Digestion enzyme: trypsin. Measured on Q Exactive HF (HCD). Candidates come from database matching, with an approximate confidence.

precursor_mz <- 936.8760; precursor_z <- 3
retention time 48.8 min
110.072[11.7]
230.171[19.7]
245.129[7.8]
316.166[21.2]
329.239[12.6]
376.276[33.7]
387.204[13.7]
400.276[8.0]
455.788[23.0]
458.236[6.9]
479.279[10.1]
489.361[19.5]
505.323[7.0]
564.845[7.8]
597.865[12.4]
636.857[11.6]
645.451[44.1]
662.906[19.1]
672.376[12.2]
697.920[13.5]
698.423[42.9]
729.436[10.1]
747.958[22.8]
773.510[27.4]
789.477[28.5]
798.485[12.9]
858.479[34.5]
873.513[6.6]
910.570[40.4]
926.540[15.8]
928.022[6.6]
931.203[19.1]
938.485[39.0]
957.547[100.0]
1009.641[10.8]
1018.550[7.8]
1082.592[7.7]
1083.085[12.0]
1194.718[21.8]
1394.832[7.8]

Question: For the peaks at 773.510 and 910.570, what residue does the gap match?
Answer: The spacing comes out at 137.060. That corresponds to histidine (H), residue mass 137.059.

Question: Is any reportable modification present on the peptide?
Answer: Yes (a TMT 6/10/11-plex tag on the N-terminus and a TMT 6/10/11-plex tag on K23).

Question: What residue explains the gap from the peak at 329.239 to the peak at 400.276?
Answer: Difference 71.037, in line with alanine (A) (residue mass 71.037).

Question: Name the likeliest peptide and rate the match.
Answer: [TMT6plex]-VASLEEVPFAAASIGQVHQGVLK[TMT6plex] [99%]

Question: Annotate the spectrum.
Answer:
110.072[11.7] imm H
230.171[19.7] intact tag
245.129[7.8] PF internal
316.166[21.2] PFA internal
329.239[12.6] b1
376.276[33.7] y1
387.204[13.7] PFAA internal
400.276[8.0] b2
455.788[23.0] y6^2+
458.236[6.9] unassigned
479.279[10.1] unassigned
489.361[19.5] y2
505.323[7.0] y7^2+
564.845[7.8] unassigned
597.865[12.4] y9^2+
636.857[11.6] unassigned
645.451[44.1] y4
662.906[19.1] unassigned
672.376[12.2] unassigned
697.920[13.5] y11^2+
698.423[42.9] unassigned
729.436[10.1] b5
747.958[22.8] unassigned
773.510[27.4] y5
789.477[28.5] unassigned
798.485[12.9] unassigned
858.479[34.5] b6
873.513[6.6] unassigned
910.570[40.4] y6
926.540[15.8] y16^2+
928.022[6.6] unassigned
931.203[19.1] p-NH3^3+
938.485[39.0] unassigned
957.547[100.0] b7
1009.641[10.8] y7
1018.550[7.8] b18^2+
1082.592[7.7] b19^2+
1083.085[12.0] b19^2+ iso1
1194.718[21.8] y9
1394.832[7.8] y11